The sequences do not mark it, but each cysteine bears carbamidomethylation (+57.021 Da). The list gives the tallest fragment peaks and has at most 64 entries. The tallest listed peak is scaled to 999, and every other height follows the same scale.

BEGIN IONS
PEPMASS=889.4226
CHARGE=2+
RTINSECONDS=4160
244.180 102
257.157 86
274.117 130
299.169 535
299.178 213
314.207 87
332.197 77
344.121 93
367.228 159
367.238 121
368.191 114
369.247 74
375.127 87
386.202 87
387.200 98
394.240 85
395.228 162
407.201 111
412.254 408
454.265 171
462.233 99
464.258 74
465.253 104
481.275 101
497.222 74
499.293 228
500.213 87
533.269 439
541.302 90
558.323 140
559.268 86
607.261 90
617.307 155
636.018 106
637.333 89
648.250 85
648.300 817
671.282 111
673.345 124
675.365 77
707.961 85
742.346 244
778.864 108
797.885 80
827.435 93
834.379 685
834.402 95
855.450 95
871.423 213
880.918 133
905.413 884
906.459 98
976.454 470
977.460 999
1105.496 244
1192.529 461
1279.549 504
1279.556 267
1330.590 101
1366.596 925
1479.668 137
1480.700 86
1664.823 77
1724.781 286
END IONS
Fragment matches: b3 = 299.169, LLS internal = 314.207, b4-18 = 394.240, b4-17 = 395.228, b4 = 412.254, y4 = 462.233, b5-18 = 481.275, b5 = 499.293, y5 = 533.269, y6 = 648.300, b7 = 673.345, y7 = 834.379, precursor-17^2 = 880.918, y8 = 905.413, y9 = 976.454, y10 = 1105.496, y11 = 1192.529, y12 = 1279.556, y13 = 1366.596, y14 = 1479.668
Likeliest peptide: GQLLSSSEAAWDAMSPK
Posterior probability: 99%
Formula: C76H120N20O27S | Matched intensity: 54% | Order not fixed by the main ion series: G1-L3, M14-K17

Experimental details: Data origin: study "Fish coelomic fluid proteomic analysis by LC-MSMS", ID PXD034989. Enzymatic digestion was performed using trypsin. Analysis was carried out on timsTOF Pro.